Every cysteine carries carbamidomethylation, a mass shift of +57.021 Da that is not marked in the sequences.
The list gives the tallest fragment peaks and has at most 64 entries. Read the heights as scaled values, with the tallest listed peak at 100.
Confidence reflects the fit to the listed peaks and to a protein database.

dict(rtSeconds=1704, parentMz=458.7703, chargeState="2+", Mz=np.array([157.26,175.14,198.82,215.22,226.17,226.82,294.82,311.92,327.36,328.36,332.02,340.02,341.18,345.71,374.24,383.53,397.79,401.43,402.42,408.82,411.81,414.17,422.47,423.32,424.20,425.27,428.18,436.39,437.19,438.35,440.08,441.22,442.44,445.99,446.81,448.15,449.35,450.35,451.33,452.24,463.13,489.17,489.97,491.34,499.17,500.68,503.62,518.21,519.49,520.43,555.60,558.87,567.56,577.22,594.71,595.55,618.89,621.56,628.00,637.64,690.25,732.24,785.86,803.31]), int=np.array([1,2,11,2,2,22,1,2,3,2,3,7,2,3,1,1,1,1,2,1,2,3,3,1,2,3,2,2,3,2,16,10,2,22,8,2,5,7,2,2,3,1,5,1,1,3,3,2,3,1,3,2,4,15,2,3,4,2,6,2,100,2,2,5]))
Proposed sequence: LLLNMNAK [fairly high]
Modified residues: none
Calculated monoisotopic mass: 915.5212 Da
Mass error: +5.3 ppm
Explained intensity: 59%
Bonds covered: 5 of 7
Source protein: Central glycolytic genes regulator (C8U37_105160, A0A2T5IN62)
Location: 90-97
Measured neutral mass: 915.526 Da
Annotated peaks: 690.25 [y6], 226.82 [b2], 445.99 [y4-NH3], 577.22 [y5], 198.82 [a2], 446.81 [y4-NH3 iso1], 340.02 [b3], 803.31 [y7], 332.02 [y3], 437.19 [b4-NH3], 345.71 [y6++], 463.13 [y4]

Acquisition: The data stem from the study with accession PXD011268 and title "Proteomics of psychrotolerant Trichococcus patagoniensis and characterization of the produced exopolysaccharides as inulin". Origin (species): Trichococcus patagoniensis. Sample details: strain: DSM 18806T; material: cells; treatment: growth at 30 °C; extract: French press lysate, in-gel tryptic digest; fraction: gel slice c. Enzymatic digestion was performed using trypsin. Fragmentation was carried out by CID, with LTQ Orbitrap as the instrument. MS2 resolution: low (0.5 m/z tolerance).